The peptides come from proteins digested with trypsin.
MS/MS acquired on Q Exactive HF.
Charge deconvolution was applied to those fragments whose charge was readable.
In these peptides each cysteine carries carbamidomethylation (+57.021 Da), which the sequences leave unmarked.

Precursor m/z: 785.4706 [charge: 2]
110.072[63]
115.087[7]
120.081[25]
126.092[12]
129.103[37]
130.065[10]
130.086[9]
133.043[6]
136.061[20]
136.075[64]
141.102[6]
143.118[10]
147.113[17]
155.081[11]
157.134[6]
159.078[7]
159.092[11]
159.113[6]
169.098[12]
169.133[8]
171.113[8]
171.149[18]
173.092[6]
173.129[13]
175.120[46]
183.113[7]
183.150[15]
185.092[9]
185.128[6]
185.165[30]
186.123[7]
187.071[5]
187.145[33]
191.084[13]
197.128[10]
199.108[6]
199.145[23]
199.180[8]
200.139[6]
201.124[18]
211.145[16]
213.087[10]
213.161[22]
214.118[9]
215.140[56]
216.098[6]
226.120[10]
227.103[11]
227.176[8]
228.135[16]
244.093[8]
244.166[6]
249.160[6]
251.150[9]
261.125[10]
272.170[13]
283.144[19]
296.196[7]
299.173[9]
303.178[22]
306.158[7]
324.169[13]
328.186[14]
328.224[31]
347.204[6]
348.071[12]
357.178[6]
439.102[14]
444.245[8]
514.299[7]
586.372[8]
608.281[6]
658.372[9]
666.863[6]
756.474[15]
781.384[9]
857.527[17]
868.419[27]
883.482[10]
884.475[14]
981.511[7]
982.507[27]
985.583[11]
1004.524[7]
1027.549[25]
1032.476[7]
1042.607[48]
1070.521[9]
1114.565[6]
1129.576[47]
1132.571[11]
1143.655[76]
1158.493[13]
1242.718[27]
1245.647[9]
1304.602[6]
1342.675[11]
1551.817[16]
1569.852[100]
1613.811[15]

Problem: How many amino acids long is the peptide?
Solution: 17 residues.

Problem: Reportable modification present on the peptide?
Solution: No modification to report.

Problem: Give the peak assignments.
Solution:
y1+	175.12
y6+	586.37
y8+	756.47
y9+	857.53
y11+	985.58
y12+	1042.61
y13+	1143.66
y14+	1242.72
b2+	215.14
b3+	328.22
b2-H2O+	197.13
a2+	187.15
internal TGG	216.10
internal GIG	228.14

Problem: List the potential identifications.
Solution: TILVTGGATGIGLAVAR, 99%